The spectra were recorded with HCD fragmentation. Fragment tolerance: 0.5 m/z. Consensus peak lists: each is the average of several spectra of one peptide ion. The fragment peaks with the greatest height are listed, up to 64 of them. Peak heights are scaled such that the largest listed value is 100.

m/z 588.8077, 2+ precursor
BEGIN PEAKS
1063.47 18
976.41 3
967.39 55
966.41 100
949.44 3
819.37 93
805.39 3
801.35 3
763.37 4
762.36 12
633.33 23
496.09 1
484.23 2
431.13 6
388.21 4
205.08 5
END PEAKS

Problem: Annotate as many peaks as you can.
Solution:
633.33 y5
762.36 y6
819.37 y7
966.41 y8
1063.47 y9
484.23 y4-H2O
801.35 y7-H2O
949.44 y8-NH3
763.37 y6 13C
967.39 y8 13C

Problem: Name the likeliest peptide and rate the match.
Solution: LPFGEMDVLR
Confidence: high, 99%